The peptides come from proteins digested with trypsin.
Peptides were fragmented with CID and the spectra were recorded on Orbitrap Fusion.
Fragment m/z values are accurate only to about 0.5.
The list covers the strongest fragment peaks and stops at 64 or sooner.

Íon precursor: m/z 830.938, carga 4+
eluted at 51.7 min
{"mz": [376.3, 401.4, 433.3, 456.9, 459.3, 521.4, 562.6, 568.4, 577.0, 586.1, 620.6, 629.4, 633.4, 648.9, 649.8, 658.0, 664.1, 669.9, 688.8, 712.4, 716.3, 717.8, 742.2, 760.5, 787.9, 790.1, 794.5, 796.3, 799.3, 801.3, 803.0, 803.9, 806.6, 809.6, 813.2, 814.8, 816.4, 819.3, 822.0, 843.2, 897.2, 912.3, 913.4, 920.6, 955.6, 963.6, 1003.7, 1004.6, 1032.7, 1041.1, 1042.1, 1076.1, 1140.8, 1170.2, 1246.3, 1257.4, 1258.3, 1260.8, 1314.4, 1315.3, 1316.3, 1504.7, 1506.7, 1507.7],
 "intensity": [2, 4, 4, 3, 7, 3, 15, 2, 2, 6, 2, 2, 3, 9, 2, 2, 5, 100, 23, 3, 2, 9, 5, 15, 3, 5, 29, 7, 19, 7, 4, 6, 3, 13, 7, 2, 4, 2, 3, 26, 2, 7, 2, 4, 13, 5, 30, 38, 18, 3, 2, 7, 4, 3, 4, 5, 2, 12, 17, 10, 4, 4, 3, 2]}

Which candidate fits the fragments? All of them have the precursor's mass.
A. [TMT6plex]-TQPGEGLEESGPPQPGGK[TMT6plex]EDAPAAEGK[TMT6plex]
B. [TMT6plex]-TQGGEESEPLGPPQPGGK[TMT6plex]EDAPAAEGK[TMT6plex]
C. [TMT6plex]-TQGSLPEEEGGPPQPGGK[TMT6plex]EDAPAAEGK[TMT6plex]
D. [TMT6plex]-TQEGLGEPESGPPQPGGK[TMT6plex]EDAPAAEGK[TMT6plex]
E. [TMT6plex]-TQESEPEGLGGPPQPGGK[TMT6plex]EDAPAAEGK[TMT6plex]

The answer is [TMT6plex]-TQPGEGLEESGPPQPGGK[TMT6plex]EDAPAAEGK[TMT6plex], option A. A count of matched b and y ions gives 27 for A, 17 for B, 19 for C, 23 for D and 18 for E.

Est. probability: 0.99
Annotated peaks: {"y1": 376.3, "y2": 433.3, "b2": 459.3, "y4": 633.4, "y16^3": 669.9, "y17^3": 688.8, "y18^3": 717.8, "b5": 742.2, "y12^2": 794.5, "b6": 799.3, "y6": 801.3, "b14-H2O^2": 809.6, "y13^2": 843.2, "b7": 912.3, "b7 iso1": 913.4, "y15^2": 955.6, "y16^2": 1003.7, "y17^2": 1032.7, "y18^2": 1076.1, "b10": 1257.4, "b10 iso1": 1258.3, "b21^2": 1260.8, "b11": 1314.4, "b11 iso1": 1315.3}